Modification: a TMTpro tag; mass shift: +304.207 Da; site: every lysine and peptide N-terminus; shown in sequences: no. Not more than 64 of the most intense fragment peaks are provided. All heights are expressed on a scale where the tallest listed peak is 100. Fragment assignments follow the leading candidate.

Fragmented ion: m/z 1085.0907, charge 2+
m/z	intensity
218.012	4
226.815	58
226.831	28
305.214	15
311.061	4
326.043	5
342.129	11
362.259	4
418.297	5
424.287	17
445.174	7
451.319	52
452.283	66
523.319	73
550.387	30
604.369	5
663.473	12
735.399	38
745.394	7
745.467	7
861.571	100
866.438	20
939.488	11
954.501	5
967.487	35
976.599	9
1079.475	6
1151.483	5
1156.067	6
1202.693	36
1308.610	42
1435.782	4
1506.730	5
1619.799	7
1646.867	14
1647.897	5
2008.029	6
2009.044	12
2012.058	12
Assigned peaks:
ion	m/z
y1 +K	451.319
y2 +V	550.387
y3 +I	663.473
y5 +PT	861.571
y6 +D	976.599
y8 +PE	1202.693
y12	1646.867
b1 +F	452.283
b2 +A	523.319
b4 +PD	735.399
b5 +M	866.438
b6 +T	967.487
b9 +PED	1308.610
b12 +PTI	1619.799
a1	424.287
a6	939.488
internal PED	342.129
internal PDMT	445.174
tag ion	305.214
Best hit: FAPDMTPEDPTIVK
Certainty: very high
Monoisotopic mass: 2168.1684 Da | Precursor error: -0.7 ppm | Share of listed intensity explained: 76% | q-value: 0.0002 | Protein: Glutathione peroxidase (btuE, Q6MQX6) | Residues: 161-174

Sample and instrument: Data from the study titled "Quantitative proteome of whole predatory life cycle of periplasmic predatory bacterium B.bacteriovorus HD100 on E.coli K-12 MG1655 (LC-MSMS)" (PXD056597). The origin of the sample is Bdellovibrio bacteriovorus HD100. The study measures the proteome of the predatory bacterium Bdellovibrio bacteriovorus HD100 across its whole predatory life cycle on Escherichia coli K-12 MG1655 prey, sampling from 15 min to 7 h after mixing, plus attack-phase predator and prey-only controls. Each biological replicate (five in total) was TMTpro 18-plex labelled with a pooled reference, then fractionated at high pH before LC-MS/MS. The sample: strain: HD100 and K-12 MG1655; material: cell pellet; genotype: wild type; medium: Ca/HEPES buffer. Digest: trypsin. Tandem mass spectra were obtained on Orbitrap Fusion Lumos.